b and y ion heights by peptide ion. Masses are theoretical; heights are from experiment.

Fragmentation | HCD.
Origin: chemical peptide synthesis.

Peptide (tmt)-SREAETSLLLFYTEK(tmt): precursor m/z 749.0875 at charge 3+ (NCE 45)
237.155 <40> (b2 2+)
301.677 <50> (b3 2+)
317.202 <30> (b1)
337.195 <20> (b4 2+)
376.276 <999> (y1)
401.716 <180> (b5 2+)
452.240 <220> (b6 2+)
473.303 <50> (b2)
495.756 <819> (b7 2+)
505.318 <450> (y2)
552.298 <559> (b8 2+)
602.346 <40> (b3)
606.366 <629> (y3)
608.840 <260> (b9 2+)
628.379 <30> (y8 2+)
665.382 <40> (b10 2+)
673.383 <40> (b4)
769.429 <370> (y4)
802.426 <150> (b5)
820.448 <50> (b12 2+)
903.473 <100> (b6)
916.498 <210> (y5)
990.505 <480> (b7)
1029.582 <60> (y6)
1103.589 <340> (b8)
1216.673 <160> (b9)
1329.758 <30> (b10)

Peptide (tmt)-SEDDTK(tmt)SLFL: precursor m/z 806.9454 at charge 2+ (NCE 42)
132.102 <20> (y1)
279.170 <70> (y2)
317.202 <430> (b1)
446.245 <300> (b2)
561.272 <739> (b3)
567.806 <250> (b6 2+)
611.322 <430> (b7 2+)
667.864 <160> (b8 2+)
676.299 <999> (b4)
741.398 <60> (b9 2+)
777.346 <200> (b5)
836.544 <80> (y5)
937.592 <130> (y6)
1052.619 <60> (y7)
1134.604 <30> (b6)
1167.646 <30> (y8)
1296.688 <60> (y9)

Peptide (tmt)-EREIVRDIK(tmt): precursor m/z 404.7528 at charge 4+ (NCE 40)
258.161 <240> (b2 2+)
322.682 <200> (b3 2+)
338.208 <60> (b6 3+)
359.213 <170> (b1)
376.276 <999> (y1)
376.551 <210> (b7 3+)
379.224 <150> (b4 2+)
380.748 <70> (y4 2+)
419.933 <40> (y8 3+)
428.758 <140> (b5 2+)
430.282 <280> (y5 2+)
486.824 <160> (y6 2+)
489.360 <260> (y2)
515.314 <40> (b2)
551.345 <210> (y7 2+)
564.322 <80> (b7 2+)
604.387 <130> (y3)
620.864 <70> (b8 2+)

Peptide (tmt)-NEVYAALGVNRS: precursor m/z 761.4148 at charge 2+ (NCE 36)
262.151 <80> (y2)
344.213 <480> (b1)
376.194 <80> (y3)
473.256 <999> (b2)
475.262 <60> (y4)
532.284 <160> (y5)
572.324 <579> (b3)
645.368 <100> (y6)
708.893 <150> (b11 2+)
716.405 <160> (y7)
735.387 <400> (b4)
787.442 <230> (y8)
806.425 <410> (b5)
877.462 <470> (b6)
950.505 <290> (y9)
990.546 <140> (b7)
1047.567 <210> (b8)
1049.574 <260> (y10)
1146.636 <50> (b9)
1178.616 <110> (y11)
1260.679 <30> (b10)

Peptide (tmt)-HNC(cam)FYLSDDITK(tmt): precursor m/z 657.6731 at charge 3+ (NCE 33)
321.155 <490> (b3 2+)
367.229 <60> (b1)
376.276 <390> (y1)
394.689 <719> (b4 2+)
476.221 <460> (b5 2+)
477.323 <999> (y2)
481.272 <70> (b2)
532.763 <100> (b6 2+)
576.279 <40> (b7 2+)
590.407 <260> (y3)
633.792 <30> (b8 2+)
641.303 <130> (b3)
691.306 <160> (b9 2+)
705.434 <250> (y4)
788.371 <330> (b4)
820.461 <200> (y5)
907.493 <440> (y6)
951.434 <280> (b5)
1020.577 <110> (y7)
1064.519 <60> (b6)
1381.604 <30> (b9)

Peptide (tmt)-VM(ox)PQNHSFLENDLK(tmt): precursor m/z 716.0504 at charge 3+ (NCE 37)
329.239 <290> (b1)
376.276 <679> (y1)
476.274 <430> (b2)
476.747 <370> (b6 2+)
489.360 <999> (y2)
520.263 <440> (b7 2+)
573.327 <10> (b3)
593.797 <90> (b8 2+)
604.387 <270> (y3)
650.339 <40> (b9 2+)
666.361 <40> (y9 2+)
701.385 <210> (b4)
714.861 <30> (b10 2+)
718.430 <500> (y4)
815.428 <380> (b5)
835.939 <30> (y12 2+)
847.472 <480> (y5)
952.487 <30> (b6)
960.556 <310> (y6)
1039.519 <10> (b7)
1107.625 <220> (y7)
1194.657 <180> (y8)
1331.716 <20> (y9)

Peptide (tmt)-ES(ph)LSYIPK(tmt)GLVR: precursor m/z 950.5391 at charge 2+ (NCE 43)
175.119 <879> (y1)
274.187 <130> (y2)
359.213 <999> (b1)
387.271 <130> (y3)
444.293 <260> (y4)
449.805 <80> (y6 2+)
526.211 <30> (b2)
801.551 <40> (y5)
898.604 <539> (y6)
1011.688 <120> (y7)
1174.751 <120> (y8)
1261.783 <170> (y9)
1374.867 <100> (y10)

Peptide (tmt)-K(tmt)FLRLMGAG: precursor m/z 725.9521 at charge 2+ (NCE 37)
147.076 <139> (y2)
204.098 <139> (y3)
335.138 <93> (y4)
502.344 <999> (b4 2+)
558.887 <256> (b5 2+)
587.428 <627> (b1)
604.324 <279> (y6)
624.407 <302> (b6 2+)
652.917 <325> (b7 2+)
688.436 <256> (b8 2+)
734.497 <186> (b2)
847.581 <139> (b3)
864.476 <349> (y8)